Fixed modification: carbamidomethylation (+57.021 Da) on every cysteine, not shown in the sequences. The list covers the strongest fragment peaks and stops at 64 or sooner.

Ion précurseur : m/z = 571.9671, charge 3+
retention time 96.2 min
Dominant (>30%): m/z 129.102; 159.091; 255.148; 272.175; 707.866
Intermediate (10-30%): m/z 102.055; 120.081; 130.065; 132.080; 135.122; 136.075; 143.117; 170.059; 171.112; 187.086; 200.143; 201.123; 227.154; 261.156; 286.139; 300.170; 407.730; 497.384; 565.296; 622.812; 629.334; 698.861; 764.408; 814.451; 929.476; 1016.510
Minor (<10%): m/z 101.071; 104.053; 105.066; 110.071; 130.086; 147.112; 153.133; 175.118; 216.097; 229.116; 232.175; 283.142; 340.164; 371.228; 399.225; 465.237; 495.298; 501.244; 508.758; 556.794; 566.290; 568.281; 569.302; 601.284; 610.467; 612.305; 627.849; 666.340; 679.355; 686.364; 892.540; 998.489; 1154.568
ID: WIGLDLSN[Deamidated]GKPRDNK (prob. 99%)
Mods: deamidation on N8 | Precursor mass error: -3.0 ppm | Explained intensity: 63% | Protein match: T-complex protein 1 subunit alpha (TCP1, P17987) | Species: Homo sapiens
Fragment assignments: a2+ = 272.175; y13++ = 707.866; W immonium = 159.091; y1-H2O+ = 129.102; internal-GLD = 286.139; y7+ = 814.451; y5+ = 629.334; y9+ = 1016.510; y8+ = 929.476; y14++ = 764.408; internal-IG-CO = 143.117; y2+ = 261.156; internal-LS = 201.123; y11++ = 622.812; internal-IG = 171.112; b2+ = 300.170; y10++ = 565.296; y13-H2O++ = 698.861; y7++ = 407.730; prec-NH3+++ = 566.290; internal-LD = 229.116; y1+ = 147.112; internal-IGLD = 399.225; y8++ = 465.237; y9++ = 508.758; y12++ = 679.355; y1-NH3+ = 130.086; y5-NH3+ = 612.305; y9-H2O+ = 998.489

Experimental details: Derived from Homo sapiens. Proteomic profiling of the brain-metastatic breast cancer cell line 231-BR, looking for biomarkers and therapeutic targets of brain metastasis. The runs appear to be fractions or samples (S1-S4) with replicate injections. Digested with trypsin. Fragmented by HCD.